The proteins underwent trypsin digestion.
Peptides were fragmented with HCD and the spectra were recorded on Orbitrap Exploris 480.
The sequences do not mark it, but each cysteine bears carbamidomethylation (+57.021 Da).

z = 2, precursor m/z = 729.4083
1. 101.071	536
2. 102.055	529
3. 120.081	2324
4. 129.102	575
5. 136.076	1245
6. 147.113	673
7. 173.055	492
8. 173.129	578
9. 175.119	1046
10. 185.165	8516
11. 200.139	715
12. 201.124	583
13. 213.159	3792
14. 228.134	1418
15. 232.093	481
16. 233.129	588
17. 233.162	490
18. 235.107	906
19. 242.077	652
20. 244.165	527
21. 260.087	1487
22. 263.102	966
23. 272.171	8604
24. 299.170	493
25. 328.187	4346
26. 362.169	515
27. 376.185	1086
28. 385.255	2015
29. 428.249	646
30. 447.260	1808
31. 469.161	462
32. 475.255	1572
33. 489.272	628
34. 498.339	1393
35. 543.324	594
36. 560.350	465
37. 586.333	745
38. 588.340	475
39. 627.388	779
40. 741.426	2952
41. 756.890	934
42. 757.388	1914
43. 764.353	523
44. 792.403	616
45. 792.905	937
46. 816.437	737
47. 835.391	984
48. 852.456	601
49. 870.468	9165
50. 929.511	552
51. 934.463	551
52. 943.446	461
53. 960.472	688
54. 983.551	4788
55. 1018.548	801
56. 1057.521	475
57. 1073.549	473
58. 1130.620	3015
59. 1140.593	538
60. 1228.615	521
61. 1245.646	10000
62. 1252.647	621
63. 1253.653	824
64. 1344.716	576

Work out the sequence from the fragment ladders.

Precursor m/z 729.4083 at 2+ works out to 1456.802 Da neutral mass.

The y series goes from the C-terminus, and its starting value is water plus a proton (19.018):
y1 175.119: +156.101 = R
y2 272.171: +97.052 = P
y3 385.255: +113.084 = L/I
y4 498.339: +113.084 = L/I
y5 627.388: +129.049 = E
y6 741.426: +114.038 = N
y7 870.468: +129.042 = E
y8 983.551: +113.083 = L/I
y9 1130.620: +147.069 = F
y10 1245.646: +115.026 = D
y11 1344.716: +99.070 = V
Gap between the last y ion and the whole peptide (MH+): 113.09 = L/I

The b series is read from the N-terminus and starts from a proton (1.007):
b2 213.159: +212.152 = possibly L/I + V
b3 328.187: +115.028 = D
b4 475.255: +147.068 = F
b5 588.340: +113.085 = L/I
b ion 960.472: +372.132 = unidentified residues
b ion 1073.549: +113.077 = L/I
From the last b ion to the whole peptide (MH+ - H2O): 366.25 = unidentified residues

Match: LVDFIENELIPR, calculated mass 1456.793 Da. Caveat: nothing in these steps tells L from I.

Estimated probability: 90%
Marked peaks: y1 (175.119); y2 (272.171); y3 (385.255); y4 (498.339); y5 (627.388); y6 (741.426); y7 (870.468); y8 (983.551); y9 (1130.620); y10 (1245.646); y11 (1344.716); b2 (213.159); b3 (328.187); b4 (475.255); b5 (588.340); b8 (960.472); b9 (1073.549); y7-H2O (852.456); y10-NH3 (1228.615); b8-NH3 (943.446); a2 (185.165); a4 (447.260); int DF-CO (235.107); int DF (263.102); int VDF (362.169); int DFI (376.185); Imm-E (102.055); Imm-F (120.081)
Further peaks fit a co-eluting peptide: IPIYEPGLEQLVAENTSTGR, 3+, precursor 729.72. Ions: y7 (764.353); y8 (835.391); y9 (934.463); b10 (1140.593)